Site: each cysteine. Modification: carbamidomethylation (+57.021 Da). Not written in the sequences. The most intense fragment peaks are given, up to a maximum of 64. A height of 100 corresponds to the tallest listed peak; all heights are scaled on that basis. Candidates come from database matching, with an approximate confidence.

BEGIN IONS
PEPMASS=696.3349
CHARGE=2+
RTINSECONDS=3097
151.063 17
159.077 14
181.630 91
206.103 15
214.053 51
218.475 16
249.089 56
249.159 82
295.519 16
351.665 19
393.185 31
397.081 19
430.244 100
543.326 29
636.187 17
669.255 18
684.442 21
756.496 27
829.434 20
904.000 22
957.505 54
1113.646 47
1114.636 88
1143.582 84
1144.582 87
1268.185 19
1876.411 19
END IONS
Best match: TM(+15.99)WEEGVLPWK
Reliability: 85%
Also possible: none close
Modified residues: oxidation on M2
Calculated monoisotopic mass: 1390.6591 Da
Precursor mass error: -2.8 ppm
Explained intensity: 38%
Termini: one end was not made by the enzyme
Order not fixed by the main ion series: T1-M2, E4-V7, P9-K11
Peak annotations: y3 (430.244) | y9 13C (1144.582) | y9 (1143.582) | b2 (249.089) | y8 (957.505) | y4 (543.326)

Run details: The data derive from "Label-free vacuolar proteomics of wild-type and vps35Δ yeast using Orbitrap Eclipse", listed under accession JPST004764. Sample organism: Saccharomyces cerevisiae. Conditions of this sample: strain: BY4741; material: isolated vacuoles; genotype: wild type; time: stationary phase. The digest was prepared with trypsin. Spectra were acquired by HCD fragmentation; the instrument was Orbitrap Eclipse.